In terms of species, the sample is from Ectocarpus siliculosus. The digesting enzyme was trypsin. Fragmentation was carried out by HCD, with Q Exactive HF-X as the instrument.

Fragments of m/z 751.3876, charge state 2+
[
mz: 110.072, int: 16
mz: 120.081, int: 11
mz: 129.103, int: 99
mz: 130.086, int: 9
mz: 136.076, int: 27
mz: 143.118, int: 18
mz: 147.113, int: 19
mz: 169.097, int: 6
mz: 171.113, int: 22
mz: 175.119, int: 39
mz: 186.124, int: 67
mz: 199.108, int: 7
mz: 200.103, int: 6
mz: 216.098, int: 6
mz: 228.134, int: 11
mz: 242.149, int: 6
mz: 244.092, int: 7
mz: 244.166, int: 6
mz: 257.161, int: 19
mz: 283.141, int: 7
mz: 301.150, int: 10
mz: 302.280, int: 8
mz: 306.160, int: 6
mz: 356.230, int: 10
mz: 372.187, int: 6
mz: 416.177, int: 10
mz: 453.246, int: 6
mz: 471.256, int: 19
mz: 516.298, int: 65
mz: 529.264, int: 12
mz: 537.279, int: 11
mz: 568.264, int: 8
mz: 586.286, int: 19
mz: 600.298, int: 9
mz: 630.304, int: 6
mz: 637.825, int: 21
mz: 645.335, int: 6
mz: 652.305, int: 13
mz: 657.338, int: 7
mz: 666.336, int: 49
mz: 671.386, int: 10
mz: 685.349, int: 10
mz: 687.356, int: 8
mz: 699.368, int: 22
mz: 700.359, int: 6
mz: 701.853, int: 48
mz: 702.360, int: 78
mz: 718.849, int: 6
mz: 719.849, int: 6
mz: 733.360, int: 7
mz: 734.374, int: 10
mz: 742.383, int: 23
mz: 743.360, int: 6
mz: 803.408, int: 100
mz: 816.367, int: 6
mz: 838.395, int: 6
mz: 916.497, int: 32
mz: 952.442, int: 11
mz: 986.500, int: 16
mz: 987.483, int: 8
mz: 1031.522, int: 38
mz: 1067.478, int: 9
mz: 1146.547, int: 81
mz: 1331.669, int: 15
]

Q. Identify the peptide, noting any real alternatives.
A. VAGKDDITGEPLMR, probability 0.99

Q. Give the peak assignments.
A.
y(7) 803.408
y(10) 1146.547
y(6) 702.360
int GK 186.124
y(4) 516.298
y(12)²⁺ 666.336
y(13)²⁺ 701.853
y(1) 175.119
y(9) 1031.522
y(8) 916.497
precursor-H2O²⁺ 742.383
b(2) 171.113
b(7) 699.368
y(11)²⁺ 637.825
int AGK 257.161
b(6) 586.286
b(5) 471.256
a(2) 143.118
y(12) 1331.669
b(3) 228.134
int GKDD 416.177
b(4) 356.230
int GKD 301.150
y(12)-H2O²⁺ 657.338
y(5) 645.335
b(5)-H2O 453.246
int AGKD 372.187
y(2) 306.160

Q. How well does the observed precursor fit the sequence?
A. From the calculated m/z, 751.3876, an error of 0.0 ppm follows.

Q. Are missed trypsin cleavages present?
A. Cleavage was missed after K4, for a total of 1.